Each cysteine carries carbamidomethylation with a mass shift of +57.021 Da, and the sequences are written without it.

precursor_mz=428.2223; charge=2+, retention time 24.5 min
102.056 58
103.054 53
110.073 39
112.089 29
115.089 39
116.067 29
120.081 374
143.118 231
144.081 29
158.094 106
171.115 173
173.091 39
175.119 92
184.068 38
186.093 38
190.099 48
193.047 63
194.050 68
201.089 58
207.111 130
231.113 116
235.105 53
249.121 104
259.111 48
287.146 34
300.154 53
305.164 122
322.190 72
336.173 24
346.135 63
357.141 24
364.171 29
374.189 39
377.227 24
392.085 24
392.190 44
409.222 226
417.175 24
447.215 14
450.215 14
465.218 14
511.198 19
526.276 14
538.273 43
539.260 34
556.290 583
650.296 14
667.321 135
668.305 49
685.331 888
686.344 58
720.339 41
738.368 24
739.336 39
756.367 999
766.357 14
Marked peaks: 175.119: y(1), 322.190: y(2), 409.222: y(3), 556.290: y(4), 685.331: y(5), 756.367: y(6), 171.115: b(2), 300.154: b(3), 447.215: b(4), 158.094: y(1)-17, 305.164: y(2)-17, 392.190: y(3)-17, 538.273: y(4)-18, 539.260: y(4)-17, 667.321: y(5)-18, 668.305: y(5)-17, 738.368: y(6)-18, 739.336: y(6)-17, 143.118: a(2), 173.091: AE-28 internal, 201.089: AE internal, 102.056: Imm-E, 112.089: Imm-R-17, 120.081: Imm-F
ID: VAEFSFR [secure, 99%]
Modifications: none | Elemental formula: C40H58N10O11 | Monoisotopic mass: 854.4287 Da | Intensity explained: 77% | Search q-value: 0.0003 | Precursor neutral mass: 854.430 Da | Order taken from the database: none

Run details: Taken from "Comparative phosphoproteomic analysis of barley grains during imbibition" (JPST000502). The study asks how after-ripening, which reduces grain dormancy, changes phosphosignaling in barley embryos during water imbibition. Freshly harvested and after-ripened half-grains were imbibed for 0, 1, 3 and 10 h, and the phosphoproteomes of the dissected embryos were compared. Sample conditions: organism: Hordeum vulgare; strain: Golden Promise; material: embryo; extract: phosphopeptide enrichment (HAMMOC, titania). The enzyme used for digestion was trypsin. MS instrument: TripleTOF 5600.